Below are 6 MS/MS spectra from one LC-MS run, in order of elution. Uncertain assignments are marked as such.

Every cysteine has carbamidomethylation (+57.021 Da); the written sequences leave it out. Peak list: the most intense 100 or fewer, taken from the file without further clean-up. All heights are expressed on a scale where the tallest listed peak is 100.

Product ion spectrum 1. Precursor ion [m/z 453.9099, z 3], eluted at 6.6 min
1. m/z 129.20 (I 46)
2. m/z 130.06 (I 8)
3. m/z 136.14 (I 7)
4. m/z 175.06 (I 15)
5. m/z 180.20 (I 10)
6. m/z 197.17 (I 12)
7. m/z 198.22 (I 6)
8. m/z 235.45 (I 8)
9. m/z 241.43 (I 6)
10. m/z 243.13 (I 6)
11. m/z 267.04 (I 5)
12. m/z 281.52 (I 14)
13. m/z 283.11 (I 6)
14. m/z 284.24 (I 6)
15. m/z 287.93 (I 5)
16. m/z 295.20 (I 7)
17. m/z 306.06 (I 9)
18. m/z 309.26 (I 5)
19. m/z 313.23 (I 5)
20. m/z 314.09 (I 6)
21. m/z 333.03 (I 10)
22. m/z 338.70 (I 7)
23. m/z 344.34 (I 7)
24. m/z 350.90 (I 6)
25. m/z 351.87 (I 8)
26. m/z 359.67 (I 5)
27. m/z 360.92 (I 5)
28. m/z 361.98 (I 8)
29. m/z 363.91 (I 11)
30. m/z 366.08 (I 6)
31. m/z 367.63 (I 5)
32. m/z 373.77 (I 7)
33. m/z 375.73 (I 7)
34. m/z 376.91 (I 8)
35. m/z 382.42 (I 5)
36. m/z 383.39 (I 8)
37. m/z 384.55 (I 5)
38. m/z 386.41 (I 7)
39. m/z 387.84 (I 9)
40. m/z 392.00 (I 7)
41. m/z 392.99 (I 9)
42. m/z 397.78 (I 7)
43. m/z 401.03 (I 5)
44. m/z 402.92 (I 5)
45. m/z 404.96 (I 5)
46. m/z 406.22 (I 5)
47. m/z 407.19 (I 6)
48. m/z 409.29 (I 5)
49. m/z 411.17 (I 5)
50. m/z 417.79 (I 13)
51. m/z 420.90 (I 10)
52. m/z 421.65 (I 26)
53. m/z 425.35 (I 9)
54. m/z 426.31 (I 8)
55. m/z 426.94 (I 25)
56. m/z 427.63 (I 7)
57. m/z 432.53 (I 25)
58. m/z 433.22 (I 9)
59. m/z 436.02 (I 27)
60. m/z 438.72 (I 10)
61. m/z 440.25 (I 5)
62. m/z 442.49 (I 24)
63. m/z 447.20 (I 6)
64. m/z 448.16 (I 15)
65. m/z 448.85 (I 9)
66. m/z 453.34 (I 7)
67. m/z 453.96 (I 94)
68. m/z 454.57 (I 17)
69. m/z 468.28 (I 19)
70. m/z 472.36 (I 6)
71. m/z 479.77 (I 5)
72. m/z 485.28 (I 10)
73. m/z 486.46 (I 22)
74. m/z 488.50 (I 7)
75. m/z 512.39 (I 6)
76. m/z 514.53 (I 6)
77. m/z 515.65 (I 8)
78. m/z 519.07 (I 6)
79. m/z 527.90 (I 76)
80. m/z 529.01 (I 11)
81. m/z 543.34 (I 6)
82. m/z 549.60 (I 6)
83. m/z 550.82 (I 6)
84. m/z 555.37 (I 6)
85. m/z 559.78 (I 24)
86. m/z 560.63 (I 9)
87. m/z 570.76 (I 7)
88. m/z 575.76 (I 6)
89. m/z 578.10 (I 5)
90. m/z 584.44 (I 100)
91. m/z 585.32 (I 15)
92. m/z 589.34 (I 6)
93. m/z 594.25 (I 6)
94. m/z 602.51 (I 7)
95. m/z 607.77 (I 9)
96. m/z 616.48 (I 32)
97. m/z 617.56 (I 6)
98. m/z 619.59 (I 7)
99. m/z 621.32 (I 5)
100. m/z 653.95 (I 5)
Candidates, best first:
1. KLM[+15.9949]ETQQPGRR - 95%
Annotation:
m/z 584.44: b10-H2O^2+
m/z 616.48: y10^2+
m/z 421.65: y7^2+
m/z 559.78: y9^2+
m/z 486.46: y8^2+
m/z 468.28: y4-NH3
m/z 175.06: y1
m/z 448.16: precursor-H2O^3+
m/z 485.28: y4

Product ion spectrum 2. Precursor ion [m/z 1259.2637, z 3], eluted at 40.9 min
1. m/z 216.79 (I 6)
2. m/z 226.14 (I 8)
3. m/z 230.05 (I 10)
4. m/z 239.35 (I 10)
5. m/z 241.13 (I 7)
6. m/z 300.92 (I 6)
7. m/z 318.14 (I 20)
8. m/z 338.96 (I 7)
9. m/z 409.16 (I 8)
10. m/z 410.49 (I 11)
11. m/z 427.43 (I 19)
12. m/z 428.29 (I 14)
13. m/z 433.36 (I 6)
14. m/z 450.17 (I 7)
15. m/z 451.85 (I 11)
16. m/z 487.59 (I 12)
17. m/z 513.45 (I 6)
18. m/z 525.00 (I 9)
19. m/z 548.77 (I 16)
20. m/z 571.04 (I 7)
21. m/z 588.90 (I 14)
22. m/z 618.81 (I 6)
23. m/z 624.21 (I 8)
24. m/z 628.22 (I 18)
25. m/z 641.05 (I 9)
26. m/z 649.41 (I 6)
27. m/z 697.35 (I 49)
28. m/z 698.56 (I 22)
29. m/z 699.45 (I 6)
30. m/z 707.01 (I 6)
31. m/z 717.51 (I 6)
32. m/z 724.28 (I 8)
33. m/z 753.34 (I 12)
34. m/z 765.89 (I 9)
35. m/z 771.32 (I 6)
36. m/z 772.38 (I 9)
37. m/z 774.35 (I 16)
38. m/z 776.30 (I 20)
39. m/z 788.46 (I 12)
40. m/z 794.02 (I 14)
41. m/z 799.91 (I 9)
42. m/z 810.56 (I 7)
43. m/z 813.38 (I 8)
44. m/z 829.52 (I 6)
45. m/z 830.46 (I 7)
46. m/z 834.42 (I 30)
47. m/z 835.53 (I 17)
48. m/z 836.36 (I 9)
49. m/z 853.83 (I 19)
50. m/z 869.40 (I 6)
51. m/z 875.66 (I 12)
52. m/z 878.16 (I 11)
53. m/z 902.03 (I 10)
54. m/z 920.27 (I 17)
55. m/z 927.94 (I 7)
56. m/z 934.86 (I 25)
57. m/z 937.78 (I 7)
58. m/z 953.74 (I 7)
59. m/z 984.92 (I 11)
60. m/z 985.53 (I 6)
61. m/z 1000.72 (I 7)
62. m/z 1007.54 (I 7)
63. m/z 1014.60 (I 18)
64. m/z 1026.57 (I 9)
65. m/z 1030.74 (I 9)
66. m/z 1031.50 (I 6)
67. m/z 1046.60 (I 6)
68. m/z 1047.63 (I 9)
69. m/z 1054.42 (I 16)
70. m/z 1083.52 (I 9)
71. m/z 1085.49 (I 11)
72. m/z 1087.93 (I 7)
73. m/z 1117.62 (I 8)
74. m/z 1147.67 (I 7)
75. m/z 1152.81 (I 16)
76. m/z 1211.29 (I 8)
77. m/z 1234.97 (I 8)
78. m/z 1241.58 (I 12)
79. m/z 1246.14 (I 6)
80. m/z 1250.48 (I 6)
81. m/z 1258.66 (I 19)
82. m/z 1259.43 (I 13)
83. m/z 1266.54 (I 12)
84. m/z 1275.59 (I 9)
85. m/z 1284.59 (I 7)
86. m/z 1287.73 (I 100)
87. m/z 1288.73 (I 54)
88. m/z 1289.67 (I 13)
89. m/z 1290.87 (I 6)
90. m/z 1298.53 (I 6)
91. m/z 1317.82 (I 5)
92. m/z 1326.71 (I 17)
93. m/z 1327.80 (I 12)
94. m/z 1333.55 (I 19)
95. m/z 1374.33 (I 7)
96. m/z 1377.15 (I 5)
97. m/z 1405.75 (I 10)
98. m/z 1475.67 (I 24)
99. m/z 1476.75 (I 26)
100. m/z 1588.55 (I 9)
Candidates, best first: no reliable match

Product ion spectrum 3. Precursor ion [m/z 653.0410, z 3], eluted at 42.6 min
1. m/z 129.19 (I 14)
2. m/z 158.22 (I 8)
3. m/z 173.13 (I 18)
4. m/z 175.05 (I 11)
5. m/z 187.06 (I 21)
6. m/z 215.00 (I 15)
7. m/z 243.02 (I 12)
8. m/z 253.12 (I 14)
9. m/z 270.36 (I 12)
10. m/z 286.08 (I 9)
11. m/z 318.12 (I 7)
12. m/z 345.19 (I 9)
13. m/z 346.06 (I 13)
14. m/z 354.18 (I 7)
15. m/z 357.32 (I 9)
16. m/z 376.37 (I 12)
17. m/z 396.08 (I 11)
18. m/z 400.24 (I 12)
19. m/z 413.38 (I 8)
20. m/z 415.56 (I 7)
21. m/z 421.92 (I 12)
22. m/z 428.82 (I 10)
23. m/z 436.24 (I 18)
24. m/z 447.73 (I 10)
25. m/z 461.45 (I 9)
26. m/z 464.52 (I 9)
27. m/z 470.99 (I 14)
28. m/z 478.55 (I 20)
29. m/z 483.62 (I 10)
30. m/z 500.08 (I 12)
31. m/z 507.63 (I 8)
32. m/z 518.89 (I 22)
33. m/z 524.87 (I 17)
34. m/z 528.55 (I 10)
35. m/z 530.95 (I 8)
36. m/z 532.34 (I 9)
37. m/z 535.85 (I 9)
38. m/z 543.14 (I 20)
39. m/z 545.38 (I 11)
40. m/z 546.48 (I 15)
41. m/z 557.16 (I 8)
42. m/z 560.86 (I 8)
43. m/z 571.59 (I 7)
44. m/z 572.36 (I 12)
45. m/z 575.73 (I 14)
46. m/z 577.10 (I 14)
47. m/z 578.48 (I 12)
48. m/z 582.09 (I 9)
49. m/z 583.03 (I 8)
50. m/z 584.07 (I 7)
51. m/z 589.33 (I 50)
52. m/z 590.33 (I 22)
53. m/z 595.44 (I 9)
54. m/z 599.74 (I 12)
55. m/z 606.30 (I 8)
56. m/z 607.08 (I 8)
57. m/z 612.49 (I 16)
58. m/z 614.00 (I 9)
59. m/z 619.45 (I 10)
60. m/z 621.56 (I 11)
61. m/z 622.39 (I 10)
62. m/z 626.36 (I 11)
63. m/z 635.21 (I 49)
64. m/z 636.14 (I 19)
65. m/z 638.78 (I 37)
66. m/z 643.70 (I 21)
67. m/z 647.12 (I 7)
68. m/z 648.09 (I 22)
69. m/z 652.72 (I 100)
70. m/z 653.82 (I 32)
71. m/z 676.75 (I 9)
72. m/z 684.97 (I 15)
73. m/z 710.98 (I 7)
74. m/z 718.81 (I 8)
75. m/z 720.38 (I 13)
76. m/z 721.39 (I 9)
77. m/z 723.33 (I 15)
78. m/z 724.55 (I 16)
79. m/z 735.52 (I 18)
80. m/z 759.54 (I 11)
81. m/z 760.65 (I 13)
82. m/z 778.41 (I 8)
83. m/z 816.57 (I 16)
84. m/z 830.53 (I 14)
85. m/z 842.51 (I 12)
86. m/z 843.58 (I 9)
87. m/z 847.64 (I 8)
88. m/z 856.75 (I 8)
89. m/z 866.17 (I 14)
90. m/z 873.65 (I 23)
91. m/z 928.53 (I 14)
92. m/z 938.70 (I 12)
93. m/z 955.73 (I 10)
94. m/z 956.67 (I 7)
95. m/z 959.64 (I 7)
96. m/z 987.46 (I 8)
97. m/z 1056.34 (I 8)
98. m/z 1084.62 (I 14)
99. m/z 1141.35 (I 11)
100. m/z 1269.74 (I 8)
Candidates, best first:
1. LLHNAHRIELAGESLRK - 55%
2. none of these - 45%
Annotation:
m/z 635.21: b11^2+
m/z 873.65: y8
m/z 478.55: b8^2+
m/z 543.14: b9^2+
m/z 866.17: y15^2+
m/z 1084.62: b9
m/z 421.92: b7^2+
m/z 842.51: b7
m/z 955.73: b8
m/z 532.34: b5-NH3 or y14^3+
m/z 956.67: b8 isotope

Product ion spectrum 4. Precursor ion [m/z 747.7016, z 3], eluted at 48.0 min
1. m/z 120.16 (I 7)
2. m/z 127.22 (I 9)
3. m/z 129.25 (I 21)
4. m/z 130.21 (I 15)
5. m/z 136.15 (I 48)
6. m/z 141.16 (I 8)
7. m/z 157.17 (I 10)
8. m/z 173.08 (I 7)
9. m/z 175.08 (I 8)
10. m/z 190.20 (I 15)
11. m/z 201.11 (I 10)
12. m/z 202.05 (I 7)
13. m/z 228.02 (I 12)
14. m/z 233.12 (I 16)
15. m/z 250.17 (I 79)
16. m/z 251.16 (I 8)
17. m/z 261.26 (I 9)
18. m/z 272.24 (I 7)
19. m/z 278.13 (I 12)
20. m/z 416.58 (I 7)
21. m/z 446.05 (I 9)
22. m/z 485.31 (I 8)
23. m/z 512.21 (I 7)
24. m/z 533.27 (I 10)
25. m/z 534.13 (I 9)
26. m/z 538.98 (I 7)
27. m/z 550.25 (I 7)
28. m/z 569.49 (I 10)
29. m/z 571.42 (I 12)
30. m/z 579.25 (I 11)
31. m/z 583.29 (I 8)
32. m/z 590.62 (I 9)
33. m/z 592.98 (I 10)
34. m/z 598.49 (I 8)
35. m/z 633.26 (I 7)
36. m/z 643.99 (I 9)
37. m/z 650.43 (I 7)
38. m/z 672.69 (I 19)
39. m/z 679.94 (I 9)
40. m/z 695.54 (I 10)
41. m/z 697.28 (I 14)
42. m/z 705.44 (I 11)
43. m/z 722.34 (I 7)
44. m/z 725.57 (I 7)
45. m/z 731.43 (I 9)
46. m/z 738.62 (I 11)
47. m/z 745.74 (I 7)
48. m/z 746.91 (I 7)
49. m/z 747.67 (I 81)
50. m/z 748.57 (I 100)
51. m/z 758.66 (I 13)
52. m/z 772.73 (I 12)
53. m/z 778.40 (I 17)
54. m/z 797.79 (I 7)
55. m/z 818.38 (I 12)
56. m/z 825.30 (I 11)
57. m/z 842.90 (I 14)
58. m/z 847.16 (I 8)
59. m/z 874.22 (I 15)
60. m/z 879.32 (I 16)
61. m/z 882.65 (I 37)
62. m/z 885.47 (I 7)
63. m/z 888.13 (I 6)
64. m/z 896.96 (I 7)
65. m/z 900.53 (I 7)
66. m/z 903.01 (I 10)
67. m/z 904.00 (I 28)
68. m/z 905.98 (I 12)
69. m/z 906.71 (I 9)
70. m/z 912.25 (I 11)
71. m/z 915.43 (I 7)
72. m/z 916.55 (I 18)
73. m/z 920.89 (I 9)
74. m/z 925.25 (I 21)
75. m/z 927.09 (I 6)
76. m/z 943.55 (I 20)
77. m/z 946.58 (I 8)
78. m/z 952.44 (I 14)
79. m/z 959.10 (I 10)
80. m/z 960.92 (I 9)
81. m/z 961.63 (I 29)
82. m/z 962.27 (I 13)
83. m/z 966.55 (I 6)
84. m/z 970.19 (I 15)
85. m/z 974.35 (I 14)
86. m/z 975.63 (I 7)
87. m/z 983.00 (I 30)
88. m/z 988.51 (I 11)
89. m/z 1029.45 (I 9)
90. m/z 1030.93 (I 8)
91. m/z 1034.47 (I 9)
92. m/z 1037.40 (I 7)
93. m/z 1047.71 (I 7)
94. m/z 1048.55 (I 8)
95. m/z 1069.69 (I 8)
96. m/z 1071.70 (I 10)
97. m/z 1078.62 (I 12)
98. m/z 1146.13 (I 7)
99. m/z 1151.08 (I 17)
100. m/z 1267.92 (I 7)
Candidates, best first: none found

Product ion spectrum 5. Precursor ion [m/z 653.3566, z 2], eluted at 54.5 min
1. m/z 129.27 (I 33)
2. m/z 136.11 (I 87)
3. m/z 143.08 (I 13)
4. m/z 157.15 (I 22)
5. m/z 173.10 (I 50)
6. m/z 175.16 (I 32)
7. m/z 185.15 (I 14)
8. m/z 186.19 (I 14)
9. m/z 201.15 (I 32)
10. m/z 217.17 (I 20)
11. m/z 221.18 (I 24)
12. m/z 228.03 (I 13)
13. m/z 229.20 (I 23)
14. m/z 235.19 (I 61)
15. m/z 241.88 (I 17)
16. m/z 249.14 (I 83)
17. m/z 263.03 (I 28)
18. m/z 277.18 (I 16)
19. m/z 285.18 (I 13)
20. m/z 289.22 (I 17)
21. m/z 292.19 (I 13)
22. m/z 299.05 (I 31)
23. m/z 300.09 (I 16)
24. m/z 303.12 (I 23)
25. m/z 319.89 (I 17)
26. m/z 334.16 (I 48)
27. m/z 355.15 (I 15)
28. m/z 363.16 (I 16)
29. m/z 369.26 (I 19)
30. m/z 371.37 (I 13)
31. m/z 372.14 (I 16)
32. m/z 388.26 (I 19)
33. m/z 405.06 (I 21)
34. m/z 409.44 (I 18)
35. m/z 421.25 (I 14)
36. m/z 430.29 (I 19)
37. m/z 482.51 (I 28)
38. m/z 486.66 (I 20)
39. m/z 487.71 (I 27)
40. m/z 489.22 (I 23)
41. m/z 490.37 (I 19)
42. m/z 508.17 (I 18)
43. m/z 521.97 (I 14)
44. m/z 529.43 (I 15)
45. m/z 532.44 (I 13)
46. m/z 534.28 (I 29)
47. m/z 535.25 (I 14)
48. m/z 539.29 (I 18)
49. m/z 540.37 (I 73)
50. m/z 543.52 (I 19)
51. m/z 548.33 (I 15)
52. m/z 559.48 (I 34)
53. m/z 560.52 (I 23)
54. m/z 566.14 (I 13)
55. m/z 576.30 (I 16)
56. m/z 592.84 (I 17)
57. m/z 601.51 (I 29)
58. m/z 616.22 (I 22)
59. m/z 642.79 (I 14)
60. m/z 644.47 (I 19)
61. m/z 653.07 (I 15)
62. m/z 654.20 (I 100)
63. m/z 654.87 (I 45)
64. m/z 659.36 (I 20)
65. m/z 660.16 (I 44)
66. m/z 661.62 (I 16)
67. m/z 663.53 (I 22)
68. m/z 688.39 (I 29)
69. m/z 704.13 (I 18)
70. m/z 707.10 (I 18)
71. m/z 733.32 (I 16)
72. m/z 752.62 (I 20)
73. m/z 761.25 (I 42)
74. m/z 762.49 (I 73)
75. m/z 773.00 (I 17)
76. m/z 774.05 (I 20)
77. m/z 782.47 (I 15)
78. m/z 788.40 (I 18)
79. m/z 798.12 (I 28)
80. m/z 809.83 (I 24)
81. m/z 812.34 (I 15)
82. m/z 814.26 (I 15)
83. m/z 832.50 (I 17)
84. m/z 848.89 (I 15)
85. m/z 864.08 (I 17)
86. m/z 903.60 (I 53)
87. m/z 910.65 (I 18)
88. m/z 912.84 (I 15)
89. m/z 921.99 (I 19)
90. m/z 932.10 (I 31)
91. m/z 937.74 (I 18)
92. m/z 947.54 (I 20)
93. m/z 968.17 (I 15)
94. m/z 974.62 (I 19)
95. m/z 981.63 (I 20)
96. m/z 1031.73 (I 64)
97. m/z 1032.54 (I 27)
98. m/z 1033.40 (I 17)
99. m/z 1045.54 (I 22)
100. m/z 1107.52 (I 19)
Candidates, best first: no reliable match

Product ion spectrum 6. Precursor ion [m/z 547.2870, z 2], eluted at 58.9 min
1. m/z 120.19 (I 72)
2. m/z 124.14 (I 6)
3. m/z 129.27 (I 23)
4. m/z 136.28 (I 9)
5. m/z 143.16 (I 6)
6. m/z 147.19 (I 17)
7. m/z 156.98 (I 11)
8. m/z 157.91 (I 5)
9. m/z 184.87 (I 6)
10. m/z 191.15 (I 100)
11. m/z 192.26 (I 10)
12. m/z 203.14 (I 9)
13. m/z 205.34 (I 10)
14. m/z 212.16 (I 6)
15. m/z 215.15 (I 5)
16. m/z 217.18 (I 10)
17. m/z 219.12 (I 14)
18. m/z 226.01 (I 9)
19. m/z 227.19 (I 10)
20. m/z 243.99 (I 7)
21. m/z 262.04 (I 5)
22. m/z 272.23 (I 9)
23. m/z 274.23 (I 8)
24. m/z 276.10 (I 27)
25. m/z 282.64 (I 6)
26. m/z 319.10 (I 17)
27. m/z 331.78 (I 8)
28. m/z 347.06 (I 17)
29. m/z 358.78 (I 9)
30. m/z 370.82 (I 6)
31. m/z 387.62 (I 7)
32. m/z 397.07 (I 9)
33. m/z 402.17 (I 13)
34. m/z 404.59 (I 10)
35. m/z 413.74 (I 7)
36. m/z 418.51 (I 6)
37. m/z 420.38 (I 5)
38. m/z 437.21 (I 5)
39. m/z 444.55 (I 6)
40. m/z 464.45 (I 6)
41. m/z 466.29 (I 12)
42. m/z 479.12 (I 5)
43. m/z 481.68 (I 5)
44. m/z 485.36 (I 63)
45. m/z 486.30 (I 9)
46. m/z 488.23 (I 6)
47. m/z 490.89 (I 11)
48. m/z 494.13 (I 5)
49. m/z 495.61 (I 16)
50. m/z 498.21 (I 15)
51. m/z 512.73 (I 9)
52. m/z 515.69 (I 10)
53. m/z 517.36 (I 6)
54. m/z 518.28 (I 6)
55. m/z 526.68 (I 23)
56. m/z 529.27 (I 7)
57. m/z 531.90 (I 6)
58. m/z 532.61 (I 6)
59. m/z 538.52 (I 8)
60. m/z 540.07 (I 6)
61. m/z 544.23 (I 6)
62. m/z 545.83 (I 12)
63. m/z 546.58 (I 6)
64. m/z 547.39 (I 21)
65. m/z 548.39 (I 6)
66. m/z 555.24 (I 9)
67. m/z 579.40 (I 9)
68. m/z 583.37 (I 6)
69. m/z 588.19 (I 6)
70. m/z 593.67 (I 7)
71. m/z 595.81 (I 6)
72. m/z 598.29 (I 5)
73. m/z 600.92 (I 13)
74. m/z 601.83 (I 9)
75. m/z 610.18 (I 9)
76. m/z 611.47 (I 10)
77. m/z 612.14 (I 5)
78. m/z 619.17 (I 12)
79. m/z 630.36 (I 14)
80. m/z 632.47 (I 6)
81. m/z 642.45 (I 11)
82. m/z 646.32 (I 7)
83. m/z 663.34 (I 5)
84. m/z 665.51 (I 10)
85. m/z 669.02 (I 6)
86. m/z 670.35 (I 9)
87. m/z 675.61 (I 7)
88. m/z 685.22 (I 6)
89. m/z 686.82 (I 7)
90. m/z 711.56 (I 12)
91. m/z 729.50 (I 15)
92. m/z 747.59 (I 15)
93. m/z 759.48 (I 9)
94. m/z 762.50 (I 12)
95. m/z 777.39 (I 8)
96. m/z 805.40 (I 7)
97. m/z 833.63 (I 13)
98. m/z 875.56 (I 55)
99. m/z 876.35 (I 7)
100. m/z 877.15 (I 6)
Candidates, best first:
1. AFGAFDPQLK - 65%
2. none of these - 35%
Annotation:
m/z 191.15: a2
m/z 120.19: Imm-F
m/z 485.36: y4
m/z 875.56: y8
m/z 276.10: b3
m/z 147.19: y1
m/z 747.59: y6
m/z 219.12: b2
m/z 486.30: y4 isotope
m/z 538.52: precursor-H2O^2+
m/z 583.37: y5-NH3

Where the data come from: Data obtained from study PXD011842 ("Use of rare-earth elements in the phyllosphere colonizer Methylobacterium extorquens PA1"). Sample: Methylorubrum extorquens PA1. Digested with trypsin. Measured on Orbitrap Fusion (HCD). Fragment m/z values are accurate only to about 0.5.